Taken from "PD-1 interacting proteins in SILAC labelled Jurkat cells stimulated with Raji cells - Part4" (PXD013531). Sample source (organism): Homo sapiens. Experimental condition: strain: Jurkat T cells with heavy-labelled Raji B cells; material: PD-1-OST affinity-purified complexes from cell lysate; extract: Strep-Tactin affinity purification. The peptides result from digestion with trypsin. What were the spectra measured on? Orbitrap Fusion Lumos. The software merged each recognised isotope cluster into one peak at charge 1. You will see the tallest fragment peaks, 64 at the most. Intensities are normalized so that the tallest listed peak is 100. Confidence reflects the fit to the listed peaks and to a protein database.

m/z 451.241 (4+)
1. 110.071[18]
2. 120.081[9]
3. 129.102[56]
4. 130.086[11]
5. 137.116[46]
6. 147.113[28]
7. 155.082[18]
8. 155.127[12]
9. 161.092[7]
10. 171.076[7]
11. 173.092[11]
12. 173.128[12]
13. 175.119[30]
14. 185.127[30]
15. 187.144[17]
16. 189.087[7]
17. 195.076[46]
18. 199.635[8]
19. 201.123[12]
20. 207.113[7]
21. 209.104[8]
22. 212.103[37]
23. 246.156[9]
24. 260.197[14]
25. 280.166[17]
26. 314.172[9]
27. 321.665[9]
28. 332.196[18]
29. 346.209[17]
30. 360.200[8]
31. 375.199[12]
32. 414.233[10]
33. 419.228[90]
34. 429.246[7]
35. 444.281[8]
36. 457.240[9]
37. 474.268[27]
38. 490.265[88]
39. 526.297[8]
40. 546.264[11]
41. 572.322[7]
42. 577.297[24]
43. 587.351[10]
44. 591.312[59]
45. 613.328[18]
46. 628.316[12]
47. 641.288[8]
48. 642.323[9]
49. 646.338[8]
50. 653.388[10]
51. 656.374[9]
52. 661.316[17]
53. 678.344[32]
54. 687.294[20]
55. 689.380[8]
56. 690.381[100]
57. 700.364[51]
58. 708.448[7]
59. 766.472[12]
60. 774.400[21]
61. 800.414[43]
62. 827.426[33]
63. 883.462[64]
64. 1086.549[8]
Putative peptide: K(+8)VAHSDK(+8)PGSTSTASFR(+10)
Confidence in the match: 0.99
PTMs: a heavy SILAC label on K1, a heavy SILAC label on K7 and a heavy SILAC label on R17 | Formula: C57[13C]18H122N16[15N]8O26 | Calculated monoisotopic mass: 1800.9329 Da | Cleavages seen: 8 of 16 | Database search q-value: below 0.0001 | Organism: Homo sapiens | Observed mass: 1800.935 Da
Identified fragments: 110.071 = immonium H; 120.081 = immonium F; 185.127 = y1; 332.196 = y2; 419.228 = y3; 444.281 = b4; 490.265 = y4; 591.312 = y5; 646.338 = b6; 661.316 = y6-NH3; 678.344 = y6; 800.414 = b16-H2O(2+)